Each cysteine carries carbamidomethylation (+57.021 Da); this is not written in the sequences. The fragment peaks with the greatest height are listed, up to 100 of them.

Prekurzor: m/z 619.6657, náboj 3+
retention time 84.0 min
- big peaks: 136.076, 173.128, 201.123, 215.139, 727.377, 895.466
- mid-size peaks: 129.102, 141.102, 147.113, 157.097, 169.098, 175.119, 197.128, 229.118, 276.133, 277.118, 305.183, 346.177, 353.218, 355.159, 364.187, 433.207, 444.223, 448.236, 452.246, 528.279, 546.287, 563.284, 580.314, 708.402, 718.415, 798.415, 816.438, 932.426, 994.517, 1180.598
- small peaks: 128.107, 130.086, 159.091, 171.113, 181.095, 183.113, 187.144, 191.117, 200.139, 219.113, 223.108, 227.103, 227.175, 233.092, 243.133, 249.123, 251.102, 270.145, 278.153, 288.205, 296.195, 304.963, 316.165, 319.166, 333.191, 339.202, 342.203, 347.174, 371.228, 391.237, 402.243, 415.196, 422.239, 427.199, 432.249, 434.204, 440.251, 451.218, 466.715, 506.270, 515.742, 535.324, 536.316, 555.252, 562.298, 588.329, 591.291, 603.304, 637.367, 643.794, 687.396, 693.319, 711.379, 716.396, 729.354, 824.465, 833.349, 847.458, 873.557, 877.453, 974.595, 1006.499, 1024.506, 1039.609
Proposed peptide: SLYSILGVEPAFQFGTK [0.99]
Mods: none
Calculated mass: 1855.9720 Da
Intensity explained: 66%
Cleavages seen: 13 of 16
Residues whose order the peaks leave open: S1-L2, G15-T16
Peak assignments:
y1-H2O 129.102
y1-NH3 130.086
immonium Y 136.076
int. PA-CO 141.102
y1 147.113
int. GV 157.097
int. PA 169.098
int. LG 171.113
a2 173.128
b2-H2O 183.113
int. AF-CO 191.117
b2 201.123
int. AF 219.113
int. YS-CO 223.108
int. EP 227.103
int. IL 227.175
int. VE 229.118
int. YS-H2O 233.092
int. YS 251.102
int. FQ 276.133
y3 305.183
int. PAF 316.165
b3-H2O 346.177
int. AFQ 347.174
b3 364.187
int. SILG 371.228
b4-H2O 433.207
int. QFGT 434.204
int. PAFQ 444.223
y8 2+ 448.236
b4 451.218
y4 452.246
b5-H2O 546.287
y10 2+ 562.298
y5-NH3 563.284
y5 580.314
int. PAFQF 591.291
b7-H2O 716.396
y6 727.377
y7 798.415
y8-H2O 877.453
y8 895.466
y9-H2O 1006.499
y9 1024.506
y11 1180.598

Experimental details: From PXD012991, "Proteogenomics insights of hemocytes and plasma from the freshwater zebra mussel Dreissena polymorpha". Taxonomy: Dreissena polymorpha. Digestion enzyme: trypsin. Acquisition was done on Q Exactive.